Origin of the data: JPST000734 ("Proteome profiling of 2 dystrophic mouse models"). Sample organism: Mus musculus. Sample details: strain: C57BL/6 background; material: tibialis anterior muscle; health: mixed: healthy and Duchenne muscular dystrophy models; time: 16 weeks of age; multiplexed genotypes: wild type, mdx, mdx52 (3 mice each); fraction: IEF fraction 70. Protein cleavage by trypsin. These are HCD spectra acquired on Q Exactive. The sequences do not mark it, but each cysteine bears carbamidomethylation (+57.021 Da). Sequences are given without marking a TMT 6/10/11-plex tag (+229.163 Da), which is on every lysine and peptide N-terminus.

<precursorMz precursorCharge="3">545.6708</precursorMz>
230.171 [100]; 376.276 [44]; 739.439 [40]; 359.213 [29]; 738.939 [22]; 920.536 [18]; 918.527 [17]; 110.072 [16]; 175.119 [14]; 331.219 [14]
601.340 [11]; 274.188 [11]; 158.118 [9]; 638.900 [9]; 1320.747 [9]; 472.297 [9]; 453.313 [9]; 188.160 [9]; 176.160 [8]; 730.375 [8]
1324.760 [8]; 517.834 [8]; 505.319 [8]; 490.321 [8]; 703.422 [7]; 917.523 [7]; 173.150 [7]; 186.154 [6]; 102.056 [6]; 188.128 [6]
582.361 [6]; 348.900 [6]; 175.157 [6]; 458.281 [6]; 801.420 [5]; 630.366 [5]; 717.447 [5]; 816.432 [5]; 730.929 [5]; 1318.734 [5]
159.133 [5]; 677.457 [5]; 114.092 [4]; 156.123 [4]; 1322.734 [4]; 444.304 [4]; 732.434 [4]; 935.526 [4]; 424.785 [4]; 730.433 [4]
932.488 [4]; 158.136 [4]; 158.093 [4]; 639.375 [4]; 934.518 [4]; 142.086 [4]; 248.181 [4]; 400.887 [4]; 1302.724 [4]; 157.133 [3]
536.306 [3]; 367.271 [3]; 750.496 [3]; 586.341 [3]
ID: EIEEATKK (0.99)
Modifications: only the fixed ones; Molecular formula: C64[13C]12H130N13[15N]3O22; Precursor error: +2.8 ppm; Cleavages seen: 7 of 7; Protein's organism: Mus musculus
Explained peaks: 376.276 [y1 +K]; 367.271 [y2²⁺ +K]; 453.313 [y4²⁺ +AT]; 517.834 [y5²⁺ +E]; 582.361 [y6²⁺ +E]; 638.900 [y7²⁺ +I]; 359.213 [b1 +E]; 472.297 [b2 +I]; 601.340 [b3 +E]; 801.420 [b5 +EA]; 630.366 [b7²⁺ +TK]; 331.219 [a1]; 444.304 [a2]; 102.056 [imm. E]; 230.171 [cleaved tag]